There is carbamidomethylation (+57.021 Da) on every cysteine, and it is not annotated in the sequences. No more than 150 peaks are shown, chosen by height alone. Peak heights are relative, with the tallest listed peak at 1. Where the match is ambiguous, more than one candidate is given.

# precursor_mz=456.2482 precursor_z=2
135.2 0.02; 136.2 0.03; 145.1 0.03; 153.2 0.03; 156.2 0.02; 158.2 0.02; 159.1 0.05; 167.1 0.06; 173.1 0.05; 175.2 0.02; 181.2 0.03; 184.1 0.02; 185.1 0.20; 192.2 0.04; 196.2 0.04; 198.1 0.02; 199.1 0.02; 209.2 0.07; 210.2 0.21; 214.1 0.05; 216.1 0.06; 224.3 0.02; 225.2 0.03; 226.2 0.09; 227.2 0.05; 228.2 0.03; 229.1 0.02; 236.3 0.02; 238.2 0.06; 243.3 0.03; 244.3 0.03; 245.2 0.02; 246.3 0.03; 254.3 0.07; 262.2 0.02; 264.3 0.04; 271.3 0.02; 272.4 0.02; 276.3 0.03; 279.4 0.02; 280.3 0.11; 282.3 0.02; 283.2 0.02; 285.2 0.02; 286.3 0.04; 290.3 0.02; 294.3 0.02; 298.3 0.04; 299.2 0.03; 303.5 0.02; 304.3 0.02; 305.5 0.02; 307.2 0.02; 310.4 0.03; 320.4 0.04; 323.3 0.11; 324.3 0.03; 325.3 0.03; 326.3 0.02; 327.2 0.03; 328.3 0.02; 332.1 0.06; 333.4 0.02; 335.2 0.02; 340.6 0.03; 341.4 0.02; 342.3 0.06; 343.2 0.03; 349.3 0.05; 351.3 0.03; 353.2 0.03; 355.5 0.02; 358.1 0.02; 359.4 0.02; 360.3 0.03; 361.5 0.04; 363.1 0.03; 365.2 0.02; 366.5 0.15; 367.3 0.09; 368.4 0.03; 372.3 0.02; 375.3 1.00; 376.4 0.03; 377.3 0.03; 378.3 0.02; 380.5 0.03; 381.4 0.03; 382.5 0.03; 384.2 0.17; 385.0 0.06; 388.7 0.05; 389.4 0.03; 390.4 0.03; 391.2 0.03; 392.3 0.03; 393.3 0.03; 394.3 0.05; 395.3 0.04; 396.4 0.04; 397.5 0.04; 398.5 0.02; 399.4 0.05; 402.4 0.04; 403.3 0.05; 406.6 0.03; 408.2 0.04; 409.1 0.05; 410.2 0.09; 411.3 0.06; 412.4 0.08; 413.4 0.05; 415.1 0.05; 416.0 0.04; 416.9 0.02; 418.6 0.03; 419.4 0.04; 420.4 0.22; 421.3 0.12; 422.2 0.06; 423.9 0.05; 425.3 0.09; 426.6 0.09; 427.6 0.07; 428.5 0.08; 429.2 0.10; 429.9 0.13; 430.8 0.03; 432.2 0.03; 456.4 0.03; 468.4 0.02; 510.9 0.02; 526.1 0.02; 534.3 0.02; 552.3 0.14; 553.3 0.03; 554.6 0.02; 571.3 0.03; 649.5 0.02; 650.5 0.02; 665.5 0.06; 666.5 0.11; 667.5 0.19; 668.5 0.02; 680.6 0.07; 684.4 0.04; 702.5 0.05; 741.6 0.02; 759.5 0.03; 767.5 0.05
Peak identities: b2 (145.1), y1 (153.2), y2 (210.2), y4²⁺ (226.2), y3 (323.3), y7-H2O²⁺ (375.3), y7²⁺ (384.2), y5 (552.3), y5+i (553.3), b8 (759.5)
Call: GSSQTQLGK(+6) - 99%
PTMs: a heavy SILAC label on K9
Calculated monoisotopic mass: 910.4815 Da
Intensity explained: 23%
Backbone bonds with an ion: 6 of 8
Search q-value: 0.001
Organism: Saccharomyces cerevisiae
Residues the ladder does not order: G1-S2, S3-Q4

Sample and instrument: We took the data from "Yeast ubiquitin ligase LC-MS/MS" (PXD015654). In terms of species, the sample is from Saccharomyces cerevisiae. SILAC light/heavy Lys/Arg cultures mixed 1:1, glass-bead lysis under denaturing conditions, Ni-NTA enrichment of ubiquitin conjugates, 10% SDS-PAGE gel slices, in-gel trypsin digestion; LC-MS/MS on LTQ Orbitrap Velos. Conditions of this sample: material: cells; medium: synthetic complete medium (SILAC light/heavy); time: early logarithmic phase. enzyme=trypsin. Fragmentation: CID; instrument: LTQ Orbitrap Velos. MS2 resolution: low (0.5 m/z tolerance).